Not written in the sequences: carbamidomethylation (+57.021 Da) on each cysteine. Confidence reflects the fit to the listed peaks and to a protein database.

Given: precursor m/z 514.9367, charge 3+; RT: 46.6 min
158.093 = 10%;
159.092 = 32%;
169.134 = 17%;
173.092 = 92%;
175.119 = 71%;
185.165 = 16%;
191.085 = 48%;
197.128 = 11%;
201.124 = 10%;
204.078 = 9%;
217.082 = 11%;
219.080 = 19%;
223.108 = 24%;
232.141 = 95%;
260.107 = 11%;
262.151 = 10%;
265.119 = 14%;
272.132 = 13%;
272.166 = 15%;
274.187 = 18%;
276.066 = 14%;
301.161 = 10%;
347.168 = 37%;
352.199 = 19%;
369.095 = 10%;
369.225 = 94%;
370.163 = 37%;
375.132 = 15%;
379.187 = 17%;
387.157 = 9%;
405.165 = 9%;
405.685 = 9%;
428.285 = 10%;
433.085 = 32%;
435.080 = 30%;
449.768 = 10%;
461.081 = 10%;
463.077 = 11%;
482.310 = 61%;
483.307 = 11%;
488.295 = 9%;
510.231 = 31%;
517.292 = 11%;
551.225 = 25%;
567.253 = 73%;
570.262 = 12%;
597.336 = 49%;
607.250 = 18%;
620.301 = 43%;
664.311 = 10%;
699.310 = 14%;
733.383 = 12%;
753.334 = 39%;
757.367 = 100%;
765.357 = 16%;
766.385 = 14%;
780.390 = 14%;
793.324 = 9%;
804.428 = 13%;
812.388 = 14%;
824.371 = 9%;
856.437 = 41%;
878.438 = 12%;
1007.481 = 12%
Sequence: VPPNKEITICESR
ID confidence: 0.90
Mods: only the fixed ones
Molecular formula: C65H111N19O22S
Calculated mass: 1541.7872 Da
Precursor error: +0.7 ppm
Share of listed intensity explained: 12%
Bonds covered: 8 of 12
Species: Bombyx mori
Fragment ions: 175.119 y1; 262.151 y2; 551.225 y4; 664.311 y5; 765.357 y6; 878.438 y7; 1007.481 y8; 197.128 b2; 158.093 y1-NH3; 169.134 a2
Further peaks fit a co-eluting peptide: TAVCDIPPR [z=2] - 173.092 b2; 369.225 y3; 482.310 y4; 597.336 y5; 757.367 y6; 856.437 y7

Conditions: Sample organism: Bombyx mori. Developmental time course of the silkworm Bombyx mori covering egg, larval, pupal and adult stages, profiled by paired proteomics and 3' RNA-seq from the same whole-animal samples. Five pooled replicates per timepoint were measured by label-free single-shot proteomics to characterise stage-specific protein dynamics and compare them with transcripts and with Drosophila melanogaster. Sample details: material: whole animal; time: egg, freshly laid (white); stage: egg. For digestion, trypsin was used. Data were collected with HCD fragmentation on Orbitrap Exploris 480.